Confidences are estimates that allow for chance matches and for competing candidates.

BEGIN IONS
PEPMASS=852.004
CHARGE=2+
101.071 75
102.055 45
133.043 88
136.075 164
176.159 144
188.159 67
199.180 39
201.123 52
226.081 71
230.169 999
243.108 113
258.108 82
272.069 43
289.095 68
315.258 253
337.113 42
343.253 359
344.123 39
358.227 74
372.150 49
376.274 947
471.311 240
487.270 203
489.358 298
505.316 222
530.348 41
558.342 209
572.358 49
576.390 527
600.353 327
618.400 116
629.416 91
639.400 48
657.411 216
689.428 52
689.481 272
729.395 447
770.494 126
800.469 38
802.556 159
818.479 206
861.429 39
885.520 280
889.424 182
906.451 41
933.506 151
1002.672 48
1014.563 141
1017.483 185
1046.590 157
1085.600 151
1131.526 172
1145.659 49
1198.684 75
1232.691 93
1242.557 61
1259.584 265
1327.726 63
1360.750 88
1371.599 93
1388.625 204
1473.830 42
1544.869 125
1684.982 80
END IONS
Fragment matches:
376.274 → y1
505.316 → y2
618.400 → y3
818.479 → y5
933.506 → y6
1046.590 → y7
1145.659 → y8
1232.691 → y9
1360.750 → y10
343.253 → b1
471.311 → b2
558.342 → b3
657.411 → b4
770.494 → b5
885.520 → b6
1014.563 → b7
1085.600 → b8
1198.684 → b9
1327.726 → b10
800.469 → y5-18
639.400 → b4-18
315.258 → a1
530.348 → a3
629.416 → a4
101.071 → imm. Q
102.055 → imm. E
230.169 → tag ion
Leading candidate: (tmt)-IQSVIDEAIEK(tmt)
Certainty: 0.99
Competing matches: -
Modified residues: a TMT 6/10/11-plex tag on the N-terminus and a TMT 6/10/11-plex tag on K11
Elemental formula: C70[13C]8H133N15[15N]2O24
Calculated monoisotopic mass: 1701.9918 Da
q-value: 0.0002
Taxon: Nematostella vectensis
Neutral mass: 1701.993 Da
Order not shown by the fragments: none

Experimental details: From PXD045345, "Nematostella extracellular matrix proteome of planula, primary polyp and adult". Sample from Nematostella vectensis. Experimental condition: material: decellularized mesoglea (extracellular matrix). Enzyme: trypsin. Instrument | Q Exactive.